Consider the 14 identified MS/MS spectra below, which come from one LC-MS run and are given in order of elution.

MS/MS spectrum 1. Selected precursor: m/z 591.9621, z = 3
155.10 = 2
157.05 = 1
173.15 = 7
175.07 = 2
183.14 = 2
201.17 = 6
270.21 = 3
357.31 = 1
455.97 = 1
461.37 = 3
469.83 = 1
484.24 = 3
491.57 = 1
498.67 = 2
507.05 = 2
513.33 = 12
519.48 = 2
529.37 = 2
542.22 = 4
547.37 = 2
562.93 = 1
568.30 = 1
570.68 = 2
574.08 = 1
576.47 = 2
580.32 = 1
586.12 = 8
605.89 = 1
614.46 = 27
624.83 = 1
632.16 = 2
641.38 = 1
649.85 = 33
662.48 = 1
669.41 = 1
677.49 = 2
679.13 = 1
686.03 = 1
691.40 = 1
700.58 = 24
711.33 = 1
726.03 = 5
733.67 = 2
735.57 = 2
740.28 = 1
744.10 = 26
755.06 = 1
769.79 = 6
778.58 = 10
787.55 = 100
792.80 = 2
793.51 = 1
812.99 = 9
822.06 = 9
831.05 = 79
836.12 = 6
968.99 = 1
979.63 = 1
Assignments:
175.07  y1
498.67  y8(2+)
542.22  y9(2+)
614.46  y11(2+)
649.85  y12(2+)
744.10  y14(2+)
787.55  y15(2+)
831.05  y16(2+)
201.17  b2
547.37  b6
822.06  y16-H2O(2+)
270.21  b3-H2O
529.37  b6-H2O
173.15  a2
700.58  y13(2+) or b14(2+)
778.58  b9 or y15-H2O(2+)
Peptide: LSSSTAGSSYRSQSLSR (very high)
Molecular formula: C71H120N24O29
Theoretical neutral mass: 1772.8653 Da
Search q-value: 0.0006
From protein: Alpha-internexin (INA, A0A6J0TDK1)

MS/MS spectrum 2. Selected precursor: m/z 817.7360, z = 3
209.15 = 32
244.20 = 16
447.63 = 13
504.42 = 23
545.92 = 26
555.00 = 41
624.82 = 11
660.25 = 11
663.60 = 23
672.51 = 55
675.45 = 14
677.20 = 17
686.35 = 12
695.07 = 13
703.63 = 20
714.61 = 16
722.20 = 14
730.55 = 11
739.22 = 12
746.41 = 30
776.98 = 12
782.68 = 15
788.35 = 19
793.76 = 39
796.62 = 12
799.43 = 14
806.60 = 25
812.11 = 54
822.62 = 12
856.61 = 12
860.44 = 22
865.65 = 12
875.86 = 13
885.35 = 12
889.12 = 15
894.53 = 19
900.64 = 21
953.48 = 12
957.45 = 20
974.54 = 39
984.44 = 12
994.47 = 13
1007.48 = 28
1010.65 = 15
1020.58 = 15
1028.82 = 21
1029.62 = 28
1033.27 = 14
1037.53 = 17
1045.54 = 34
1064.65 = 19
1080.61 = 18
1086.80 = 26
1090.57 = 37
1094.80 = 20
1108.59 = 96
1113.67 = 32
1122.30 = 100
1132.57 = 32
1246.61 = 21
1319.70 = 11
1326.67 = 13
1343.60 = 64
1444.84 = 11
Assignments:
244.20  y2
675.45  y6
746.41  y7
860.44  y8
974.54  y9
1045.54  y10
1132.57  y11
1246.61  y12
1343.60  y13
672.51  y13(2+)
1444.84  y14
900.64  y17(2+)
1086.80  y20(2+)
1122.30  y21(2+)
209.15  b2
894.53  b8
1007.48  b9
504.42  b9(2+)
1108.59  b10
555.00  b10(2+)
1319.70  b12
660.25  b12(2+)
796.62  b15(2+)
889.12  b17(2+)
953.48  b18(2+)
957.45  y9-NH3
1326.67  y13-NH3
1090.57  b10-H2O
695.07  b13-H2O(2+)
730.55  b14-H2O(2+)
1080.61  a10
812.11  precursor-H2O(3+)
Peptide: AHADTRIELTPNSANNAEQSSPK (very high)
Molecular formula: C100H163N33O39
Theoretical neutral mass: 2450.1786 Da
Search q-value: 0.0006
From protein: Protein NDRG1 isoform X1 (NDRG1, A0ABM5GCS0)

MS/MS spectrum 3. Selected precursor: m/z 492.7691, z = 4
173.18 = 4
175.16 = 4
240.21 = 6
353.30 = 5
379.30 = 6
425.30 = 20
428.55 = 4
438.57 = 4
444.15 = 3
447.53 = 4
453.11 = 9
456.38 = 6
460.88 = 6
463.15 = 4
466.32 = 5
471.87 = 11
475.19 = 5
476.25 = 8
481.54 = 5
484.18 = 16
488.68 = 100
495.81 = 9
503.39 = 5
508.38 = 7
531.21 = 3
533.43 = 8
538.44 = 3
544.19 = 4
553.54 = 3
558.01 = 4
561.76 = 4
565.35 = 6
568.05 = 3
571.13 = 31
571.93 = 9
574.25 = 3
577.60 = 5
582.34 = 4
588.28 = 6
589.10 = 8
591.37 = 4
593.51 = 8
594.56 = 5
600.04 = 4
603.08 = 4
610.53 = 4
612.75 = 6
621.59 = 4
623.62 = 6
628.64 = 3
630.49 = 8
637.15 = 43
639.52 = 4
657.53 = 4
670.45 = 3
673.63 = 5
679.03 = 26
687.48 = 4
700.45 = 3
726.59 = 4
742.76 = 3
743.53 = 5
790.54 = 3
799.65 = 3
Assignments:
175.16  y1
379.30  y3
508.38  y4
637.15  y5
630.49  y10(2+)
679.03  y11(2+)
453.11  y11(3+)
495.81  y12(3+)
571.13  y14(3+)
484.18  b4
488.68  precursor-H2O(4+)
Peptide: EKLLKPHVEEKEEGFR (very high)
Molecular formula: C88H142N24O27
Theoretical neutral mass: 1967.0476 Da
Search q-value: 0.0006
From protein: Microtubule-associated protein 1A isoform X1 (MAP1A, A0ABM5EWX5)

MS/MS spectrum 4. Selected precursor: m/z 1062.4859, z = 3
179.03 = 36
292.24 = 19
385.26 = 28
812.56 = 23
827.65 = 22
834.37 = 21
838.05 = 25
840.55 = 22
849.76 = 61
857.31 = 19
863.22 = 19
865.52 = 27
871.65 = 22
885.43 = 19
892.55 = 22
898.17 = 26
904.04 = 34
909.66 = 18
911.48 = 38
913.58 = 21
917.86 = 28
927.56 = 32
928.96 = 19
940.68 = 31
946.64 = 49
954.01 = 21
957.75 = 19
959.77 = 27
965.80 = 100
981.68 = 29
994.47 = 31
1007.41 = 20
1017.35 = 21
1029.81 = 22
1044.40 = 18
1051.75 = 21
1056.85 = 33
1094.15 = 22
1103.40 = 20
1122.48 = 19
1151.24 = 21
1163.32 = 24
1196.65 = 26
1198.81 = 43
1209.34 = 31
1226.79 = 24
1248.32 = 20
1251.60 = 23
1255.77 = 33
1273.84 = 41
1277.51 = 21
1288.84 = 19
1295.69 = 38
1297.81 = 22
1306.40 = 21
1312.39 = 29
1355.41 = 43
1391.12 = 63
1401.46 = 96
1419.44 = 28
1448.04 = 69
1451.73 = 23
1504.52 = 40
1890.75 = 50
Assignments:
179.03  y1
292.24  y2
1890.75  y17
1103.40  y21(2+)
840.55  y24(3+)
1288.84  y25(2+)
1401.46  y27(2+)
1451.73  y28(2+)
385.26  b4
981.68  b10
1196.65  b13
1295.69  b14
1029.81  b21(2+)
1209.34  b24(2+)
1273.84  b25(2+)
849.76  b25(3+)
1355.41  b26(2+)
904.04  b26(3+)
1391.12  b27(2+)
927.56  b27(3+)
1419.44  b28(2+)
1448.04  b29(2+)
965.80  b29(3+)
1504.52  b30(2+)
1277.51  b14-H2O
838.05  b18-H2O(2+)
1094.15  b22(2+) or y21-H2O(2+)
1056.85  precursor-H2O(3+)
Peptide: SPVTPQGKADGSAVPGSRVHEEDDEYAGGLC(+57.02) (very high)
Molecular formula: C132H205N39O51S
Theoretical neutral mass: 3184.4367 Da
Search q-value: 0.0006
From protein: Gamma-soluble NSF attachment protein (NAPG, A0A6J0TSN5)

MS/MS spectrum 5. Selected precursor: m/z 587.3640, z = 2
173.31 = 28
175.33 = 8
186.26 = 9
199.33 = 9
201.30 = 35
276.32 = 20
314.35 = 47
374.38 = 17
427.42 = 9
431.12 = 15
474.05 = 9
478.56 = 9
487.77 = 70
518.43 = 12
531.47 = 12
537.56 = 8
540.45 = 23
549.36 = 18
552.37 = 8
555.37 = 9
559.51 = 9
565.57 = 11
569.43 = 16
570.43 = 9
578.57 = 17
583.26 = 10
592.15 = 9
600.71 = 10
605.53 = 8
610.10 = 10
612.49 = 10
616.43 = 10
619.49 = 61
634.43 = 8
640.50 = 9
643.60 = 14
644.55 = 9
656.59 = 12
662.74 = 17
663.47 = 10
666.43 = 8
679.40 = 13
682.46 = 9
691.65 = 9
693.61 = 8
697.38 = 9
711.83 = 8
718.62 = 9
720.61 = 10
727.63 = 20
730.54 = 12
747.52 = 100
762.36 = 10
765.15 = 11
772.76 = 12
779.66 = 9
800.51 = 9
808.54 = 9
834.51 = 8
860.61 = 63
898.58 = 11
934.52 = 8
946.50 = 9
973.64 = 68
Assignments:
175.33  y1
276.32  y2
518.43  y4
619.49  y5
747.52  y6
374.38  y6(2+)
860.61  y7
431.12  y7(2+)
973.64  y8
487.77  y8(2+)
201.30  b2
314.35  b3
427.42  b4
656.59  b6
730.54  y6-NH3
537.56  b5-H2O
173.31  a2
578.57  precursor-H2O(2+)
Peptide: TVLIKTIETR (very high)
Molecular formula: C52H96N14O16
Theoretical neutral mass: 1172.7129 Da
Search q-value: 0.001
From protein: Peripherin isoform X1 (PRPH, A0ABM5FNU1)

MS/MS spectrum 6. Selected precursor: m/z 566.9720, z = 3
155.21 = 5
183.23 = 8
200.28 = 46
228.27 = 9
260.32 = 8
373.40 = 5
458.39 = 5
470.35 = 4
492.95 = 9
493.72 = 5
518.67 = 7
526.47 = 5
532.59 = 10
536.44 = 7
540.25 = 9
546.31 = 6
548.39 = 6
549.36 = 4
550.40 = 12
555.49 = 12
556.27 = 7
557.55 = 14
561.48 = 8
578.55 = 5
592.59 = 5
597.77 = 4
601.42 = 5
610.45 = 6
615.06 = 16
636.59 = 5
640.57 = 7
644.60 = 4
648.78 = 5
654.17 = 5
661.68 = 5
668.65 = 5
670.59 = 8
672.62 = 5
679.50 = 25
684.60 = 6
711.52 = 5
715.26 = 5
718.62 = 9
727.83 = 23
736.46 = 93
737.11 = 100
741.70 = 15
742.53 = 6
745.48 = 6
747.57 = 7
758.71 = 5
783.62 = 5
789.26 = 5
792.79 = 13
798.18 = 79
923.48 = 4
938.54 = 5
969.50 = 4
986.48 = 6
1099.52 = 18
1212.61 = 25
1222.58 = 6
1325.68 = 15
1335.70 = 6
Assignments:
260.32  y2
373.40  y3
640.57  y6
492.95  y9(2+)
557.55  y10(2+)
615.06  y11(2+)
679.50  y12(2+)
736.46  y13(2+)
792.79  y14(2+)
228.27  b2
715.26  b6
526.47  y5-NH3
200.28  a2
Peptide: NINEDETRSPGILIK (very high)
Molecular formula: C72H123N21O26
Theoretical neutral mass: 1697.8948 Da
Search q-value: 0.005
From protein: Lethal(2) giant larvae protein homolog 1 isoform X1 (LLGL1, A0ABM5EZK6)

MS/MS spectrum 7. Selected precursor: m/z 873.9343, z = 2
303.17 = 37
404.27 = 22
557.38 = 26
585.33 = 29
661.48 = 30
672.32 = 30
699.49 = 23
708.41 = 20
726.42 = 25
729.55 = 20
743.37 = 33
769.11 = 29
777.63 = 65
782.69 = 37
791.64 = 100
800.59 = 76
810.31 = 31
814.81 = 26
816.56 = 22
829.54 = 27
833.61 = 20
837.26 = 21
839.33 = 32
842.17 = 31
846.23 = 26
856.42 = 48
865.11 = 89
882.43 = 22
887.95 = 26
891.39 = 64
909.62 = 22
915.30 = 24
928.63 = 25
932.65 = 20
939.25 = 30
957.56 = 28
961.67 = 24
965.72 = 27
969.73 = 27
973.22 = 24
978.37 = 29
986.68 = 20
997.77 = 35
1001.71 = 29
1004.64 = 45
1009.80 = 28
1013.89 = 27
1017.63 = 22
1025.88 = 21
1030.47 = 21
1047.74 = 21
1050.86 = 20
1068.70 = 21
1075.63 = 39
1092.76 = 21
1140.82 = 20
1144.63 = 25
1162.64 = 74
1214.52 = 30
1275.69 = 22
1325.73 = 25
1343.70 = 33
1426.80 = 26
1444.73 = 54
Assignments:
303.17  y2
404.27  y3
661.48  y5
891.39  y7
1004.64  y8
1075.63  y9
1162.64  y10
1275.69  y11
810.31  y15(2+)
585.33  b6
672.32  b7
743.37  b8
856.42  b9
957.56  b10
1214.52  b12
1343.70  b13
1444.73  b14
791.64  b15(2+)
726.42  b8-NH3
1325.73  b13-H2O
1426.80  b14-H2O
557.38  a6
865.11  precursor-H2O(2+)
Peptide: KGDGNISAITEKETHF (very high)
Molecular formula: C75H119N21O27
Theoretical neutral mass: 1745.8584 Da
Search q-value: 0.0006
From protein: Transporter (SLC6A11, A0A6J0VFU2)

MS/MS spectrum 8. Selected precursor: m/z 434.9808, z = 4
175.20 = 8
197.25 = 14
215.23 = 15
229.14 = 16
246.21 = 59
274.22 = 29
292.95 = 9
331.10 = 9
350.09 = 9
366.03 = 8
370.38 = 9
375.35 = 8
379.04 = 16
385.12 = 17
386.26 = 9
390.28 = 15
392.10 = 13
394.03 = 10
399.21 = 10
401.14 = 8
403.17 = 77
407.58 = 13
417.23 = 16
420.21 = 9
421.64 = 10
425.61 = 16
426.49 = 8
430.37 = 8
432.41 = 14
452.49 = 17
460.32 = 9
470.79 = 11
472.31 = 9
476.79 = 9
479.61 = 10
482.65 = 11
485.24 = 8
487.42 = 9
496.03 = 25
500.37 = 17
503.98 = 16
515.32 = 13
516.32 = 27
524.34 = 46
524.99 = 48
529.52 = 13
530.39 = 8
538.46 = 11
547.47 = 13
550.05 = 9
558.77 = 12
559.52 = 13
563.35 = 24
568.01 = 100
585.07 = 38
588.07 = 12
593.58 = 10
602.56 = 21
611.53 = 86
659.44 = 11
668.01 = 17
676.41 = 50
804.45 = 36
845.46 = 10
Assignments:
432.41  y3
563.35  y4
676.41  y5
804.45  y6
452.49  y7(2+)
496.03  y8(2+)
524.34  y9(2+)
568.01  y10(2+)
611.53  y11(2+)
668.01  y12(2+)
274.22  b2
403.17  b3
516.32  b4
588.07  b11(2+)
246.21  a2
Peptide: C(+57.02)IELSSGSVKLMREK (very high)
Molecular formula: C72H129N21O24S2
Theoretical neutral mass: 1735.8961 Da
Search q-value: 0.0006
From protein: Sodium/potassium-transporting ATPase subunit alpha (ATP1A3, A0ABM5ETC5)

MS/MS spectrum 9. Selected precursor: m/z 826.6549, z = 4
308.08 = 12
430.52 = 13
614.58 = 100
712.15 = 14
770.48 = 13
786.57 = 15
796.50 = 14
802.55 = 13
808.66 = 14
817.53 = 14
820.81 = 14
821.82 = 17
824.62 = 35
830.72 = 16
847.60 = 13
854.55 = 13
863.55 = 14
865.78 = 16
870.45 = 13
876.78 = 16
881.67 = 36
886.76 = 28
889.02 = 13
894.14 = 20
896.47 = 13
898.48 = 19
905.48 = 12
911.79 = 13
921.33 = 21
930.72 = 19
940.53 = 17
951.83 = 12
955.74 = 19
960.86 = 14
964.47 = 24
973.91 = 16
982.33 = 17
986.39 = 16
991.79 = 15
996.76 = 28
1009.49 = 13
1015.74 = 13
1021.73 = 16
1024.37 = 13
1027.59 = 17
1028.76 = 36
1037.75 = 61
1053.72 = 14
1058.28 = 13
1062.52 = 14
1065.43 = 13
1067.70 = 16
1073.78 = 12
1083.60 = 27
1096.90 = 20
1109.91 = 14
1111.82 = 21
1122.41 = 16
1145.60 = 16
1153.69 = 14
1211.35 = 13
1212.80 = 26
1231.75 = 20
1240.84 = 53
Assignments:
430.52  y4
614.58  y6
824.62  y8
881.67  y9
996.76  y10
863.55  b8
786.57  b14(2+)
886.76  b16(2+)
973.91  b18(2+)
1037.75  b19(2+)
1240.84  b23(2+)
1028.76  b19-H2O(2+)
1083.60  y11 or b10-H2O
Peptide: SSDHPEPLHTSRINSISSQFSDGPIPSPSAR (high)
Molecular formula: C140H219N43O50
Theoretical neutral mass: 3302.5916 Da
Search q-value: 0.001
From protein: Receptor-type tyrosine-protein phosphatase N2 (PTPRN2, A0ABM5GMW9)

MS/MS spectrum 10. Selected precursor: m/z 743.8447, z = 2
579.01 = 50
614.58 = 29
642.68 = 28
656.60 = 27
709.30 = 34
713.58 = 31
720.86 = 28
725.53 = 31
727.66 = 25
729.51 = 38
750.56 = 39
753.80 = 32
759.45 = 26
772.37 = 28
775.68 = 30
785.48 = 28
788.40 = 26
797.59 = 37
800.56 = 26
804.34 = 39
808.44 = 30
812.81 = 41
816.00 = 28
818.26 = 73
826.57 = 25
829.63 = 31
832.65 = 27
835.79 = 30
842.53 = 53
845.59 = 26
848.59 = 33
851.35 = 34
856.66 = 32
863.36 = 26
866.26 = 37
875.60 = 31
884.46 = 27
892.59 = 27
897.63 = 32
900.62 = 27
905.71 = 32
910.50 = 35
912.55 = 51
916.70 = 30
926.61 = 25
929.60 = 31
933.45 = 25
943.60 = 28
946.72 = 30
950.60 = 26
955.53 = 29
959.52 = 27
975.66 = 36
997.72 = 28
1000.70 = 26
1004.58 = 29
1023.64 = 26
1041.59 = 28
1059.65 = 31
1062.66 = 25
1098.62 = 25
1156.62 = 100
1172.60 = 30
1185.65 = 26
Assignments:
797.59  y6
912.55  y7
1059.65  y8
1156.62  y9
579.01  y9(2+)
614.58  y10(2+)
1041.59  y8-H2O
Peptide: MAGAPFDFESMKR (high)
Molecular formula: C65H99N17O19S2
Theoretical neutral mass: 1485.6745 Da
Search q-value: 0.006
From protein: Rab GDP dissociation inhibitor (GDI1, A0A6J0TM46)

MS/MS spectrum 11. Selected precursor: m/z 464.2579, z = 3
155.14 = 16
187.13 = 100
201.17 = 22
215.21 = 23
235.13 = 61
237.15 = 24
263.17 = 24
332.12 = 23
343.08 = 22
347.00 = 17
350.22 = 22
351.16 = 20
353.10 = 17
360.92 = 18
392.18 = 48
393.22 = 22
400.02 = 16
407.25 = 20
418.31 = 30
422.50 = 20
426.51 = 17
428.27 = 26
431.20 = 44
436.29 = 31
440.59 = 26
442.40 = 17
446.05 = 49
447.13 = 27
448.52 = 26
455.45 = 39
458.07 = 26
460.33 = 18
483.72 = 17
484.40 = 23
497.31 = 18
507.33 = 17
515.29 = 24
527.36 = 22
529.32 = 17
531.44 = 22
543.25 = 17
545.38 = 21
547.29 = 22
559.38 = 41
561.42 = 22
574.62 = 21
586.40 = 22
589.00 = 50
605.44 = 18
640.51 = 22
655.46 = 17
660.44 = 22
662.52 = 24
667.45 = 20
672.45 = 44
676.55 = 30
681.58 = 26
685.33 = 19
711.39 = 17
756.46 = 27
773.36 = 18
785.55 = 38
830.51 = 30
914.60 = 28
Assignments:
332.12  y3
431.20  y4
559.38  y5
672.45  y6
785.55  y7
914.60  y8
458.07  y8(2+)
531.44  y9(2+)
589.00  y10(2+)
215.21  b2
187.13  a2
Peptide: DVDFELIKVQGK (very high)
Molecular formula: C63H103N15O20
Theoretical neutral mass: 1389.7504 Da
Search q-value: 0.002
From protein: T-complex protein 1 subunit epsilon (CCT5, A0A6J0V848)

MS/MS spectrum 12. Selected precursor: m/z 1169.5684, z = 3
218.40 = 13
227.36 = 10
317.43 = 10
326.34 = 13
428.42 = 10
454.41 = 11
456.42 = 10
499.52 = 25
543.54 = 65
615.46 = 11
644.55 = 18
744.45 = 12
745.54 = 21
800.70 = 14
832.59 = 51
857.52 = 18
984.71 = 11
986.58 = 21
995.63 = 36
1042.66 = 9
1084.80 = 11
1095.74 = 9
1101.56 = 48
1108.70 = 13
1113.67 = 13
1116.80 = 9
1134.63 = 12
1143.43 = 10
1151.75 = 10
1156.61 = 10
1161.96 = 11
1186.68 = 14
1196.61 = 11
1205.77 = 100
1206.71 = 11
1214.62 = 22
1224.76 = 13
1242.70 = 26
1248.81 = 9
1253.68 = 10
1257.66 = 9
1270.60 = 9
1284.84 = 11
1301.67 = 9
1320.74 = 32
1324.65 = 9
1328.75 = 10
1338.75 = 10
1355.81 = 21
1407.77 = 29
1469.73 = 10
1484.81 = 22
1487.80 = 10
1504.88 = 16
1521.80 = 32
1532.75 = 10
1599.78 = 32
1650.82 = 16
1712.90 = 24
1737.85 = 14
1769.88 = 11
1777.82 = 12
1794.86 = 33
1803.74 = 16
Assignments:
317.43  y3
543.54  y5
644.55  y6
745.54  y7
832.59  y8
995.63  y9
1108.70  y10
1205.77  y11
1320.74  y12
1407.77  y13
1521.80  y14
1650.82  y15
1737.85  y16
1794.86  y17
1504.88  y28(2+)
499.52  b5
428.42  b9(2+)
1113.67  b11
1242.70  b12
1355.81  b13
1484.81  b14
1599.78  b15
800.70  b15(2+)
1712.90  b16
1769.88  b17
1151.75  b22(2+)
1224.76  b12-H2O
984.71  b19-H2O(2+) or b10
1206.71  y11 13C
Peptide: AKVSLPGTTEEELEDLGSENSDPLYSTTPEVKA (very high)
Molecular formula: C150H240N36O60
Theoretical neutral mass: 3505.6835 Da
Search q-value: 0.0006
From protein: Serine-threonine kinase receptor-associated protein (STRAP, A0A6J0UU35)

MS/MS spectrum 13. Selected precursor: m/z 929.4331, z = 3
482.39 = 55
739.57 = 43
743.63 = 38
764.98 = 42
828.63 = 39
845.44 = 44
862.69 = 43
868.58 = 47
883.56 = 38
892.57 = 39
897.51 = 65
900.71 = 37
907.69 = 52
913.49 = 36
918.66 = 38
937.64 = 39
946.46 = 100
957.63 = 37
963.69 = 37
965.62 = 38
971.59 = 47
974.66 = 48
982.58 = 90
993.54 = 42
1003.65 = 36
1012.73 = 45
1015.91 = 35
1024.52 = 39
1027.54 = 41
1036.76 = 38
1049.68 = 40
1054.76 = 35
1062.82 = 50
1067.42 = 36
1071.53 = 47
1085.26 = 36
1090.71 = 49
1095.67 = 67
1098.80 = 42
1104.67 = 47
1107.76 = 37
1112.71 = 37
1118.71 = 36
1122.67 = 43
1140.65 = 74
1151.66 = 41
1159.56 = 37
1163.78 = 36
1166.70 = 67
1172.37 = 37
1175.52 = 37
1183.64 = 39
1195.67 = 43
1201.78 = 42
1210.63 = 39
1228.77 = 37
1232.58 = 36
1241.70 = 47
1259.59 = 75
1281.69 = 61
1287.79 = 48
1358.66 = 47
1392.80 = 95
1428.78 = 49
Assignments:
482.39  y4
739.57  y6
868.58  y7
982.58  y8
1095.67  y9
1166.70  y10
1281.69  y11
1428.78  y12
971.59  y17(2+)
845.44  b7
946.46  b8
1259.59  b11
1358.66  b12
1024.52  b18(2+)
1201.78  b21(2+)
Peptide: HFSQSEETPSEVFDALNEEQPLPR (very high)
Molecular formula: C121H180N32O44
Theoretical neutral mass: 2785.2831 Da
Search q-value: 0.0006
From protein: Ral GTPase-activating protein subunit alpha-1 isoform X1 (RALGAPA1, A0ABM5FAN7)

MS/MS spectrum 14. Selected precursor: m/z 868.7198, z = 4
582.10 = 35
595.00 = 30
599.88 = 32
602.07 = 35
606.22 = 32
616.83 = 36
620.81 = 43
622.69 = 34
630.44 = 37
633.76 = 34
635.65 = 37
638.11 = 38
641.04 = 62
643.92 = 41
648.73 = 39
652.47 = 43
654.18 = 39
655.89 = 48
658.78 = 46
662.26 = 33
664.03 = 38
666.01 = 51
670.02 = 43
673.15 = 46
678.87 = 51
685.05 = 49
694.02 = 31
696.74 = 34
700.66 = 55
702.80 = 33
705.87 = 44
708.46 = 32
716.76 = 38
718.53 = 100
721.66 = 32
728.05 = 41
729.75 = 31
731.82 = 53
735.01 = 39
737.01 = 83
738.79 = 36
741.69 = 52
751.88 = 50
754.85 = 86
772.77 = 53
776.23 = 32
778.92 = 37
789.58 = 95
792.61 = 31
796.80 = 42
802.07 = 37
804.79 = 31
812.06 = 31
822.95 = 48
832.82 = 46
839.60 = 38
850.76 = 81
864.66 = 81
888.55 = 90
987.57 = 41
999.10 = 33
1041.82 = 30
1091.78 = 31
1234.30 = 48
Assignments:
718.53  y7
789.58  y8
888.55  y9
987.57  y10 or y29(3+)
Peptide: EGVVQSVTSVAEKTKEQANLVGETVVASVNTVAK (high)
Molecular formula: C148H255N41O54
Theoretical neutral mass: 3470.8468 Da
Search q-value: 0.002
From protein: Gamma-synuclein (SNCG, A0A6J0ULM1)

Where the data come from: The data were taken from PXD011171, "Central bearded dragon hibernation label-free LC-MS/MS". This sample is of Pogona vitticeps origin. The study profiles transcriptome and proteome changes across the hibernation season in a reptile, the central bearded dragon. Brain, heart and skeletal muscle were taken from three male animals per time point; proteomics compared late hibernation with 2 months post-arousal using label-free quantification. Digestion protease: trypsin. Source instrument: Orbitrap Fusion Lumos. The fragment scans are low resolution (about ±0.5 m/z).